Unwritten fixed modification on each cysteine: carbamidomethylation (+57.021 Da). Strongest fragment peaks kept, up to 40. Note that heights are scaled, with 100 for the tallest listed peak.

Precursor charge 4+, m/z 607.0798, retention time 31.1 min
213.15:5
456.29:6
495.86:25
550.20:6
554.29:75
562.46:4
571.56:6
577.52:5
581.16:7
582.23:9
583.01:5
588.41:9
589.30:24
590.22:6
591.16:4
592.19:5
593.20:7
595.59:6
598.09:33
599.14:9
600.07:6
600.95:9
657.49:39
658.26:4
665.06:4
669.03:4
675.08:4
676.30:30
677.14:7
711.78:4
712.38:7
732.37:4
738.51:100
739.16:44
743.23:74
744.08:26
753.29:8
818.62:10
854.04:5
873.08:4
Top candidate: VLWGPQPVLVHVKDENDQVPR
Conf.: probable
Competing matches: -
Calculated monoisotopic mass: 2424.2914 Da; Precursor error: -0.5 ppm; Protein: Cadherin-16 (CDH16, F6S9P9); Observed mass: 2424.290 Da; Residues the ladder does not order: V1-L2, W3-G4, P5-Q6, P7-L9, H11-R21
Peak labels: 669.03: y11(2+); 873.08: y15(2+); 657.49: y17(3+); 738.51: y19(3+); 213.15: b2; 456.29: b4; 495.86: b9(2+)

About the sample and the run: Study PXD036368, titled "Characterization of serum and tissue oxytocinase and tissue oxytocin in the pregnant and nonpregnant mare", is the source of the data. In terms of species, the sample is from Equus caballus. Proteins were digested with trypsin. The experiment used Orbitrap Fusion as its mass spectrometer. The fragment scans are low resolution (about ±0.5 m/z).